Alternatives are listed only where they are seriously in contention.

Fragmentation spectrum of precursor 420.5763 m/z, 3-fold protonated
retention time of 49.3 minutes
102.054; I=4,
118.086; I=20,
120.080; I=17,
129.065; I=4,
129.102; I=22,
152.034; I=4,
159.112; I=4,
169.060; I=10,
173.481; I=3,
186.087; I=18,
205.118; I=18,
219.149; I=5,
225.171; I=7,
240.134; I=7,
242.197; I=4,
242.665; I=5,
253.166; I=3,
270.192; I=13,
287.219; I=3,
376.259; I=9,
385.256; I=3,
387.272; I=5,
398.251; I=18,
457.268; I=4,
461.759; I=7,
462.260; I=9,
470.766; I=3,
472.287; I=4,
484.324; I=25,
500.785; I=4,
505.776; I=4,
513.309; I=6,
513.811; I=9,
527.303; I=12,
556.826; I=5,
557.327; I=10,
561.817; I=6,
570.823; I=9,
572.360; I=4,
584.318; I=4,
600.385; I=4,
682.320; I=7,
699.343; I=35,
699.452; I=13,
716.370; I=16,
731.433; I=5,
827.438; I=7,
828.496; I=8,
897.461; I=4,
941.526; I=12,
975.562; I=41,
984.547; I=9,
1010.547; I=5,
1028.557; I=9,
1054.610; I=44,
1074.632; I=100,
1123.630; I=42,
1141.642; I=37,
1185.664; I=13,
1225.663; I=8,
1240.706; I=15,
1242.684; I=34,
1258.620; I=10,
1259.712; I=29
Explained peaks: E immonium (102.054) | y1 (118.086) | F immonium (120.080) | b2-NH3 (169.060) | b2 (186.087) | y4^2 (242.665) | y3 (387.272) | y4 (484.324) | y6 (699.452) | y7 (828.496) | y8 (975.562) | y9 (1074.632) | y10-NH3 (1185.664) | precursor (1259.712)
Plausible peptides: {"GQVFEKSPLRV": "99%"}
Mods: none; Calculated mass: 1258.7034 Da; Precursor error: +2.9 ppm; Protein match: Large ribosomal subunit protein eL20 (RPL18A, Q02543); Residues: 65-75; Organism: Homo sapiens

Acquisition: The sample was taken from Homo sapiens. Sample details: run type: fraction series; strain: SK-N-MC expressing HLA-A*02:01; material: cells; health: Ewing sarcoma; treatment: untreated; extract: HLA class I peptides (bb7.2 immunoprecipitation); fraction: 10. Was there a digestion step? No, the peptides were measured without protease treatment. Spectra from Orbitrap Fusion.